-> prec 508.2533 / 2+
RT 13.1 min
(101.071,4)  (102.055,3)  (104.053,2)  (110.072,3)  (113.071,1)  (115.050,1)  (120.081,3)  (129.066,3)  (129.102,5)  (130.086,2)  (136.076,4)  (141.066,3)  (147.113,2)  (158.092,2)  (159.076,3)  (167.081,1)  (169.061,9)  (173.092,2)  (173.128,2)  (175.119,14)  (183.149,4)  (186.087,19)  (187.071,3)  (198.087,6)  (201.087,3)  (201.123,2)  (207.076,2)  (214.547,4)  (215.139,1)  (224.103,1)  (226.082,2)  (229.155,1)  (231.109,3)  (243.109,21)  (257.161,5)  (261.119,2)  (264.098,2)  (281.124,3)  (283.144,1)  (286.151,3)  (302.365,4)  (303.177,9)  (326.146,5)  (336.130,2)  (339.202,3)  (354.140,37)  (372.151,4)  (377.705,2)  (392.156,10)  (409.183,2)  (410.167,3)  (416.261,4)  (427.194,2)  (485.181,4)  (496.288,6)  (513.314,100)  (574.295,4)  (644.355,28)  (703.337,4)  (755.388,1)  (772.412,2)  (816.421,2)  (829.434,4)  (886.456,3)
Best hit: EGGQMPIQR [99%]
Modified residues: none
Calculated mass: 1014.4917 Da
Precursor mass error: +0.4 ppm
Protein match: Large ribosomal subunit protein uL15 (rplO, Q5ZYM4)
Taxon: Legionella pneumophila
Measured neutral mass: 1014.492 Da
Order not fixed by the main ion series: none
Annotated peaks: y4 at 513.314; b4-H2O at 354.140; y5 at 644.355; internal GGQ at 243.109; internal GQ at 186.087; y1 at 175.119; b2-H2O at 169.061; y2 at 303.177; y4-NH3 at 496.288; y4^2+ at 257.161; b5-H2O at 485.181; b4 at 372.151; y7 at 829.434; immonium Q at 101.071; y3 at 416.261; internal PIQ at 339.202; a1 at 102.055; y8 at 886.456; a2 at 159.076; b2 at 187.071; y2-NH3 at 286.151; y6 at 772.412; y1-NH3 at 158.092; b3-H2O at 226.082; immonium M at 104.053; internal GG at 115.050; y6-NH3 at 755.388

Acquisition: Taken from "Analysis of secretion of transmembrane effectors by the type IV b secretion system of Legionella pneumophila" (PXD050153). The sample was sourced from Legionella pneumophila. The proteins were cleaved with trypsin. The instrument was Q Exactive, and the fragmentation method was HCD.